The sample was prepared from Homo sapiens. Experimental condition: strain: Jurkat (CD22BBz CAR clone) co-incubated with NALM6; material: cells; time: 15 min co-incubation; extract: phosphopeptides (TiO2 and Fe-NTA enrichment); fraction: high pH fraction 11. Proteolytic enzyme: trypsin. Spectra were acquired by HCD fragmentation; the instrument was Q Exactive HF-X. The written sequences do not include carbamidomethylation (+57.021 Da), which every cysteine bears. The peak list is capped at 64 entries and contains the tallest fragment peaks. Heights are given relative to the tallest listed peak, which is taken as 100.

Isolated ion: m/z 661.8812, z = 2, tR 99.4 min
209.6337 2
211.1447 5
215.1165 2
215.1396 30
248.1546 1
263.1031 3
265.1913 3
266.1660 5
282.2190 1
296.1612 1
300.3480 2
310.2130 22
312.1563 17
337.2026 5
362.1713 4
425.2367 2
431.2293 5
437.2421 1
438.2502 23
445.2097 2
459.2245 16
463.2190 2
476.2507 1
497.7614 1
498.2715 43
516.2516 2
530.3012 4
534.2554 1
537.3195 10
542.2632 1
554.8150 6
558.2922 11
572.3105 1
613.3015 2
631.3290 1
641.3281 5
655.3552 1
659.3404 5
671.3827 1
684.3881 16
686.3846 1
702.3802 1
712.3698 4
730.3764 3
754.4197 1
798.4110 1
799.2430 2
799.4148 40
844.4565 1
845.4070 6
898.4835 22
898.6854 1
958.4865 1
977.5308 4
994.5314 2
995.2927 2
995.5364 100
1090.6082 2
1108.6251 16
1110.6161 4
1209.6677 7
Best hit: ITLPVDFVTADK(+4.03)
Est. probability: 0.99
Modified residues: a SILAC label on K12
Calculated monoisotopic mass: 1321.7431 Da
Mass error: +3.6 ppm
Matched intensity: 85%
Cleavages seen: 10 of 11
Taxon: Homo sapiens
Observed mass: 1321.748 Da
Residues whose order the peaks leave open: D11-K12
Assignments: 211.1447 internal-LP, 215.1396 b(2), 248.1546 y(2)-H2O, 263.1031 internal-DF, 266.1660 y(2), 310.2130 b(3)-H2O, 312.1563 internal-PVD, 337.2026 y(3), 362.1713 internal-VDF, 438.2502 y(4), 459.2245 internal-PVDF, 463.2190 internal-DFVT, 498.2715 y(9) 2+, 537.3195 y(5), 554.8150 y(10) 2+, 558.2922 internal-PVDFV, 659.3404 internal-PVDFVT, 684.3881 y(6), 799.4148 y(7), 898.4835 y(8), 977.5308 y(9)-H2O, 995.5364 y(9), 1090.6082 y(10)-H2O, 1108.6251 y(10), 1209.6677 y(11)